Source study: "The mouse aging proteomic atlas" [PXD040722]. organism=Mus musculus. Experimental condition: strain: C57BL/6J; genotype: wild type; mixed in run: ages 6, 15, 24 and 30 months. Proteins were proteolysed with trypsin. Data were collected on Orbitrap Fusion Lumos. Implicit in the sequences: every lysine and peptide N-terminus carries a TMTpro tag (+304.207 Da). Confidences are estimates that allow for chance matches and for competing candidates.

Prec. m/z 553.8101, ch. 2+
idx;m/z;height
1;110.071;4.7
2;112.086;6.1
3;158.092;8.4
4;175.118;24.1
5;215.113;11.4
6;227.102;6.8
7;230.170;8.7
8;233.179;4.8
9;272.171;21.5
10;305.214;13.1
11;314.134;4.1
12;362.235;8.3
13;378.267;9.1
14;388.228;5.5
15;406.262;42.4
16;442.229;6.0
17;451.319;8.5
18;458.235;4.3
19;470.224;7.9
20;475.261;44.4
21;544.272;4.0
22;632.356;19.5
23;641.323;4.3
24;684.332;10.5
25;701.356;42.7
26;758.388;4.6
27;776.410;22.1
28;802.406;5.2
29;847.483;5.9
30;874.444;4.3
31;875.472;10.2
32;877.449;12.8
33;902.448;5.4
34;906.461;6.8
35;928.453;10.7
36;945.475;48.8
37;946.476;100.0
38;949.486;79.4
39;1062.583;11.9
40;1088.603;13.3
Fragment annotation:
175.118	y1
388.228	y4
475.261	y5
701.356	y7
406.262	b1
632.356	b3
776.410	b5
875.472	b6
158.092	y1-17
215.113	y2-17
458.235	y5-17
684.332	y7-17
378.267	a1
847.483	a6
314.134	int. PES
470.224	int. PESGV
112.086	Imm-R-17
305.214	tag ion
Interpretation: TPESGVGR (prob. 0.99)
Modified residues: only the fixed ones
Chemical formula: C40[13C]7H80N12[15N]2O16
Bond coverage: 6 of 7
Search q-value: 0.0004
Species: Mus musculus
Observed mass: 1105.606 Da
Stretches of unproven order: P2-E3